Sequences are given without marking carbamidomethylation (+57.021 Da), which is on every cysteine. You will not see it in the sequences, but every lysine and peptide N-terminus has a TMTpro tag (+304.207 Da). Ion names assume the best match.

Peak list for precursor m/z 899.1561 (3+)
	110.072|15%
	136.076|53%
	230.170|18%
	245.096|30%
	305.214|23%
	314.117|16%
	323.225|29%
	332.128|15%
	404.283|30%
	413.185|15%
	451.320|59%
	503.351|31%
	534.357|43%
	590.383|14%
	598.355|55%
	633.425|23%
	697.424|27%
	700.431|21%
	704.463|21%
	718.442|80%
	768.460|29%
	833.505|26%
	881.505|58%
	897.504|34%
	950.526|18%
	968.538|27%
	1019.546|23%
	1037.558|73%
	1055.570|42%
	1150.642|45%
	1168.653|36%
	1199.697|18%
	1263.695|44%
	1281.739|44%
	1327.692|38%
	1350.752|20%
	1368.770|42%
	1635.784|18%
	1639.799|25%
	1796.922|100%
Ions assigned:
b4 718.442
b7-H2O 1037.558
y1 451.320
b5 881.505
y2 598.355
immonium Y 136.076
b8-H2O 1150.642
b9 1281.739
y9-CH4SO 1263.695
y2-CH4SO 534.357
b10 1368.770
b7 1055.570
y9 1327.692
b8 1168.653
y5 897.504
b2 503.351
int. PM[+15.9949] 245.096
b1 404.283
y4 768.460
b6 968.538
y3 697.424
y5-CH4SO 833.505
whole tag 305.214
y3-CH4SO 633.425
b4-H2O 700.431
y4-CH4SO 704.463
b10-H2O 1350.752
b6-H2O 950.526
int. SPM[+15.9949]-H2O 314.117
int. SPM[+15.9949] 332.128
b3 590.383
Top candidate: VVSQYSSLLSPM[+15.9949]SVEAVM[+15.9949]K
Est. probability: 0.99
Mods: oxidation on M12 and oxidation on M18
Molecular formula: C106[13C]14H201N23[15N]4O37S2
Share of listed intensity explained: 81%
Bonds covered: 15 of 18
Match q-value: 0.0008
Protein match: T-complex protein 1 subunit delta (CCT4, A0A9F2R656)
Position in protein: 179-197
Measured neutral mass: 2694.446 Da

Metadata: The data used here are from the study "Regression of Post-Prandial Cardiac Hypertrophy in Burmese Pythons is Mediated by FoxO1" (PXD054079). Sample source (organism): Python bivittatus. Conditions of this sample: material: heart ventricle tissue; mixed: pooled feeding timepoints (TMT multiplex). The digesting enzyme was trypsin. Measurements were performed with Q Exactive HF-X as the instrument. Processing: isotope clusters collapsed and converted to charge 1; other peaks left as measured.